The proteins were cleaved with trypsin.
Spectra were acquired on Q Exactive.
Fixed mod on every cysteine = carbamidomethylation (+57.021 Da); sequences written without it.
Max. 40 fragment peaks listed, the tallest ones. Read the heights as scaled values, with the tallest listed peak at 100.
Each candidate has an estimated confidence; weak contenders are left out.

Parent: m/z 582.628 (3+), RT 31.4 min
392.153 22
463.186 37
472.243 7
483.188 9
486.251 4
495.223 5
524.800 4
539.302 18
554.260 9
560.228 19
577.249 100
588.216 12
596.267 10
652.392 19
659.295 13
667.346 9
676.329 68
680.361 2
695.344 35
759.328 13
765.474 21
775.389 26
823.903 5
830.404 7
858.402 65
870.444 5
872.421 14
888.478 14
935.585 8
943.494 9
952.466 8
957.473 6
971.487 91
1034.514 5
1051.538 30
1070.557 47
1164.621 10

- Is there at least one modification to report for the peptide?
  No modification to report.

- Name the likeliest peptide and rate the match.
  {"VTDEHIYLVVNAGCR": "high"}

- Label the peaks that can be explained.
  - int TDEH, 483.19
- b8++, 486.25
- int DEHI, 495.22
- y5-NH3, 560.23
- y5, 577.25
- y6-NH3, 659.30
- a6, 667.35
- y6, 676.33
- b6, 695.34
- y7, 775.39
- y14++, 823.90
- a7, 830.40
- b7, 858.40
- y8, 888.48
- a8, 943.49
- b8, 971.49
- y9-NH3, 1034.51
- y9, 1051.54
- b9, 1070.56
- y10, 1164.62

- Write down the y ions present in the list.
  y5, y6, y7, y8, y9, y10 and y14.

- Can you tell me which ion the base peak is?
  m/z 577.249 is labelled y5, which refers to the last 5 residues (NAGCR), charge 1+.

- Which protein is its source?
  Aminomethyltransferase, mitochondrial (GDCST, O65396), residues 138 to 152; number of other genes with the same peptide: 1.